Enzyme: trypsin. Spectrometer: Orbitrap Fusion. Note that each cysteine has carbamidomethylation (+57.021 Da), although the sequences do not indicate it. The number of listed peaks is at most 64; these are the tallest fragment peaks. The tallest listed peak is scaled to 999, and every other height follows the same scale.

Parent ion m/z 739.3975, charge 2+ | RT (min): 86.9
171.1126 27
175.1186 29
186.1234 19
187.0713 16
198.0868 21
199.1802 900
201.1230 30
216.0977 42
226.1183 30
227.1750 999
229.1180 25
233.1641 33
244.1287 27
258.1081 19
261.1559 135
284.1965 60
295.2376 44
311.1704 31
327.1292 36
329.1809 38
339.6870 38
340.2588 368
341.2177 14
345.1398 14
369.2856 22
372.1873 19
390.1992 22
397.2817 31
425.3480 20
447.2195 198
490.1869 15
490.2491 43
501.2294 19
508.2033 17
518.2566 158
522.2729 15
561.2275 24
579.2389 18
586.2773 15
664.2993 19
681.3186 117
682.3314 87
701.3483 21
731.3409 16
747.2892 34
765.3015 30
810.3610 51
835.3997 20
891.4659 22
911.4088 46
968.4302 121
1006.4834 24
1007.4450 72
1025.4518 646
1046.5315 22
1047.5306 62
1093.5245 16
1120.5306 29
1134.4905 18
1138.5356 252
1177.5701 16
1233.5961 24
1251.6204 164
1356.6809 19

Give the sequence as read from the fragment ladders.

The precursor at m/z 739.3975, charge 2+, has a neutral mass of 1476.780 Da.

Take water plus a proton (19.018) as the start and read the y series from the C-terminus:
y2 261.1559: +242.1381 = a gap (could be E + L/I, or K + N, in either order)
y3 390.1992: +129.0433 = E
y4 447.2195: +57.0203 = G
y5 518.2566: +71.0371 = A
y6 681.3186: +163.0620 = Y
y7 810.3610: +129.0424 = E
y8 911.4088: +101.0478 = T
y9 968.4302: +57.0214 = G
y10 1025.4518: +57.0216 = G
y11 1138.5356: +113.0838 = L/I
y12 1251.6204: +113.0848 = L/I
MH+ exceeds the last y ion by 226.17, corresponding to maybe L/I + L/I

We read the b series from the N-terminus, starting from a proton (1.007):
b2 227.1750: +226.1677 = maybe L/I + L/I
b3 340.2588: +113.0838 = L/I

From these steps alone: [226.1677 Da]LLGGTEYAGE[242.1381 Da]. L = Leu or Ile.

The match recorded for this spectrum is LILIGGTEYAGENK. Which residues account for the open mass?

226.1677 Da is LI, whose residues add up to 226.168.
242.1381 Da is NK, whose residues add up to 242.138.
Calculated mass 1476.782 Da; observed 1476.780 Da.

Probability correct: 0.99
Annotation:
mz,ion
171.1126,int(IG)
187.0713,int(GE)
198.0868,int(GGT-H2O)
199.1802,a2+
216.0977,int(GGT)
227.1750,b2+
244.1287,y2-NH3+
258.1081,int(AGE)
261.1559,y2+
284.1965,int(LIG)
329.1809,int(IGGT)
340.2588,b3+
341.2177,int(LIGG)
345.1398,int(GGTE)
372.1873,y3-H2O+
390.1992,y3+
397.2817,int(ILIG)
447.2195,y4+
501.2294,y5-NH3+
518.2566,y5+
664.2993,y6-NH3+
681.3186,y6+
810.3610,y7+
911.4088,y8+
968.4302,y9+
1007.4450,y10-H2O+
1025.4518,y10+
1120.5306,y11-H2O+
1138.5356,y11+
1251.6204,y12+